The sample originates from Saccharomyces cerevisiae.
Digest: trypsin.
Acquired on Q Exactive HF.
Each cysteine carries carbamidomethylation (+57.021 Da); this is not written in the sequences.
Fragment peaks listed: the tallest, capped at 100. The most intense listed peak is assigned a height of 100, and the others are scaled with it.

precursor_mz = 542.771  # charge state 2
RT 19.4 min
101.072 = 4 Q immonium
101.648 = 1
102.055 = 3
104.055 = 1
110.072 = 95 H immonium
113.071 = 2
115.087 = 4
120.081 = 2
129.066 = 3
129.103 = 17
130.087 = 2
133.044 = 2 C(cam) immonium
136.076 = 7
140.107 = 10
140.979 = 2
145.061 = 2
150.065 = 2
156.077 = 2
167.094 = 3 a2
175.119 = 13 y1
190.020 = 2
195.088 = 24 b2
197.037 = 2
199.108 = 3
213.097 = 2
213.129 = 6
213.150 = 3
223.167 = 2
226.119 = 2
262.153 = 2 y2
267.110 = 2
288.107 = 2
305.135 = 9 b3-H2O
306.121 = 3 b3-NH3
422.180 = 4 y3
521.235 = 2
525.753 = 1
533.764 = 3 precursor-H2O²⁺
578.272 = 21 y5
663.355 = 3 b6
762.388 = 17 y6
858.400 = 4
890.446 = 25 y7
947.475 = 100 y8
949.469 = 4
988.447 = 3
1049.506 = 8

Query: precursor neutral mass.
With 1.00728 as the proton mass, (m/z − 1.00728) × 2 = 1083.527 Da.

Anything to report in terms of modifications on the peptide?
Yes, this peptide carries propionylation on K4.

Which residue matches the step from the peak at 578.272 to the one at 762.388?
The two peaks differ by 184.116; this matches lysine (K) with propionylation, residue mass 184.121.

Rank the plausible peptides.
HGQK(+56.03)GVCSR
P(correct): 0.90

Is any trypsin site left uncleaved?
Missed sites: 0.

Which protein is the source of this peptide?
DNA-directed RNA polymerase I subunit RPA135 (RPA135, P22138), residues 921 to 929.